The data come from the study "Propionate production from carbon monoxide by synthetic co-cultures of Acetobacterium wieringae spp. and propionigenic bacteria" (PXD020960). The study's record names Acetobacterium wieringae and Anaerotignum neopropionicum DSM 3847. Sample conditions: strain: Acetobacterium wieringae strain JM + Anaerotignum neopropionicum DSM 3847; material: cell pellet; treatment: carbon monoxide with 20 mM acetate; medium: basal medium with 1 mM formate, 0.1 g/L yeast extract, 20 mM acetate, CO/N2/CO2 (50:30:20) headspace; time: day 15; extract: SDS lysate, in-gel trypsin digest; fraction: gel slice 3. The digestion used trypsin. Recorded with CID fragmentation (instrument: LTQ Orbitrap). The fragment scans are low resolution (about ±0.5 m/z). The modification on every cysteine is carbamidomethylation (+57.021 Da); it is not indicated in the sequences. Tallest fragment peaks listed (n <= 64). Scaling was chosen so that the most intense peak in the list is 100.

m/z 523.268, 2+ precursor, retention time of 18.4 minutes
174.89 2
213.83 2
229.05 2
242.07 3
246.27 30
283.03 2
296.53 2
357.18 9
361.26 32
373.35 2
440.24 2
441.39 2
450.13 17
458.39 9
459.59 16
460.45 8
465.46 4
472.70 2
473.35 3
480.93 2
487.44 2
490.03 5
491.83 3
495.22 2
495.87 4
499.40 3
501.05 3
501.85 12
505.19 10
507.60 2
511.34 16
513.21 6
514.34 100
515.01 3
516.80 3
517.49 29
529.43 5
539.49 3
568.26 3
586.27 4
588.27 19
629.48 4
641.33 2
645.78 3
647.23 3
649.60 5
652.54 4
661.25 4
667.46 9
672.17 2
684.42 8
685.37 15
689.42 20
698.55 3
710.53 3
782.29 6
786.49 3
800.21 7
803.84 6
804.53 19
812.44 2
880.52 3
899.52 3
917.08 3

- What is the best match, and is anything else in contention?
  GALDTAGVDAR - almost certain

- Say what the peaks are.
  precursor-H2O²⁺ 514.34
y3 361.26
y2 246.27
y5 517.49
y7 689.42
y6 588.27
y8 804.53
y9²⁺ 459.59
b6-H2O 511.34
b8 685.37
b8-H2O 667.46
b4 357.18
b5 458.39
b6 529.43
b7 586.27
y9-H2O 899.52
y8-H2O 786.49
y5-H2O 499.40
b5-H2O 440.24

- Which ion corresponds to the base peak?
  Identity of m/z 514.34: precursor-H2O²⁺ - the whole peptide after loss of water.